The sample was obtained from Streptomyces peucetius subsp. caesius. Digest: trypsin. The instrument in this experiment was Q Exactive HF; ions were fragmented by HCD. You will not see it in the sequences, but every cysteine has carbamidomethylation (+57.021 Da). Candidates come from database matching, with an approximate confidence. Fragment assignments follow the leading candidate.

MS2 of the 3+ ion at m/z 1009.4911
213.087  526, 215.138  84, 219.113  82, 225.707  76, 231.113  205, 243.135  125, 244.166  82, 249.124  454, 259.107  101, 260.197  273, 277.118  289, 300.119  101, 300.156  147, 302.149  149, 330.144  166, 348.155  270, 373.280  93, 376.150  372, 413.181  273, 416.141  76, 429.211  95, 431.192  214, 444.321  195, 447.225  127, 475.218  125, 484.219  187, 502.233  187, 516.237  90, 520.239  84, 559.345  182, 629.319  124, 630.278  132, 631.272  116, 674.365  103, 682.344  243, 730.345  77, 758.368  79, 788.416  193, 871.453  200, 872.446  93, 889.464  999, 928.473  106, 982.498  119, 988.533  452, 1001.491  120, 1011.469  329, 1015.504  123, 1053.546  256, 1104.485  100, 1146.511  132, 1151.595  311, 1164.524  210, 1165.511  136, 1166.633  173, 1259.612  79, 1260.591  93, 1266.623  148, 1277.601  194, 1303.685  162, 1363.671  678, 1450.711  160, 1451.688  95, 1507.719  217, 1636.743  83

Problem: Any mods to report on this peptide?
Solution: The answer is no.

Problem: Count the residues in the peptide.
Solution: 29 residues long.

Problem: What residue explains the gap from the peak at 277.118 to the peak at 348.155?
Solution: That is a gap of 71.037, so it matches alanine (A) (residue mass 71.037).

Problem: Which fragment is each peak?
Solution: 260.20 (y2 +IK) | 373.28 (y3 +I) | 444.32 (y4 +A) | 559.35 (y5 +D) | 674.37 (y6 +D) | 788.42 (y7 +N) | 889.46 (y8 +T) | 988.53 (y9 +V) | 1151.60 (y10 +Y) | 1266.62 (y11 +D) | 1363.67 (y12 +P) | 682.34 (y12²⁺) | 1450.71 (y13 +S) | 1507.72 (y14 +G) | 277.12 (b2 +EF) | 348.16 (b3 +A) | 520.24 (b5 +TA) | 1164.52 (b12) | 1277.60 (b13 +I) | 871.45 (y8-H2O) | 872.45 (y8-NH3) | 259.11 (b2-H2O) | 330.14 (b3-H2O) | 431.19 (b4-H2O) | 502.23 (b5-H2O) | 631.27 (b6-H2O) | 1146.51 (b12-H2O) | 1260.59 (b13-NH3) | 249.12 (a2) | 213.09 (internal PD) | 215.14 (internal EI-CO) | 219.11 (internal FA) | 243.14 (internal EI) | 300.12 (internal SPD) | 300.16 (internal GEI) | 376.15 (internal PDY) | 416.14 (internal NDDA) | 475.22 (internal PDYV)

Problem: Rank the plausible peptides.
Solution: EFATAESGGKGEILEGSPDYVTNDDAIIK
Conf.: secure, 99%

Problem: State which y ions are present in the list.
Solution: y2, y3, y4, y5, y6, y7, y8, y9, y10, y11, y12, y13 and y14.

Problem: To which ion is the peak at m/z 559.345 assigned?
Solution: Peak at m/z 559.345, assigned y5: the last 5 residues (DAIIK), charge 1+.

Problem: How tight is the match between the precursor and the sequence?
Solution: Using the theoretical m/z of 1009.4874, one obtains an error of +3.7 ppm.